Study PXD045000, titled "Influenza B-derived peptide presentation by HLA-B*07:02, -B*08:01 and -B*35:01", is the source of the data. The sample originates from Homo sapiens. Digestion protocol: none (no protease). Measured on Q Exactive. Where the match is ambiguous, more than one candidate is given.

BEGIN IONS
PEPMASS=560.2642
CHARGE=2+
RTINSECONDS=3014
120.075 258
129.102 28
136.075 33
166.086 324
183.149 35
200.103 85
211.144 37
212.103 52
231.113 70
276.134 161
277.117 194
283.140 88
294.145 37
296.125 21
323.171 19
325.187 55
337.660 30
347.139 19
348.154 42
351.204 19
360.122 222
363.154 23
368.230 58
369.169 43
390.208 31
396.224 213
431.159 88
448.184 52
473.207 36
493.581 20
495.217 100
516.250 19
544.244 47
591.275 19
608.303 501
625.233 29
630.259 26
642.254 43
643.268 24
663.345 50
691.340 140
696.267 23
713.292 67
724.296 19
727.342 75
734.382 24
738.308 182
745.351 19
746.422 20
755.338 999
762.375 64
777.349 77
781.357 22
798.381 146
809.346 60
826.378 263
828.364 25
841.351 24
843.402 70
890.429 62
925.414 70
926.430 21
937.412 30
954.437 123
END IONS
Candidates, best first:
- LPNAPDM[Oxidation]AQF	0.98
Modifications: oxidation on M7 | Molecular formula: C49H74N12O16S | Calculated mass: 1118.5066 Da | Explained intensity: 76% | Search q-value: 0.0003 | Source protein: ADP-ribosylation factor GTPase-activating protein 3 (ARFGAP3, Q9NP61) | Position in protein: 479-488 | Organism: Homo sapiens | Precursor neutral mass: 1118.514 Da
Annotation: 166.086 [y1], 183.149 [a2], 200.103 [AQ internal], 211.144 [b2], 212.103 [PN internal], 276.134 [y2-18], 277.117 [y2-17], 283.140 [PNA internal], 294.145 [y2], 325.187 [b3], 347.139 [M[Oxidation]AQ internal], 348.154 [y3-17], 360.122 [PDM[Oxidation] internal], 368.230 [a4], 396.224 [b4], 431.159 [APDM[Oxidation] internal], 495.217 [PNAPD internal], 591.275 [b6-17], 608.303 [b6], 642.254 [PNAPDM[Oxidation] internal], 691.340 [b7-64], 724.296 [y6], 727.342 [a7], 738.308 [b7-17], 755.338 [b7], 762.375 [b8-64], 798.381 [a8], 809.346 [b8-17], 826.378 [b8], 937.412 [b9-17], 954.437 [b9]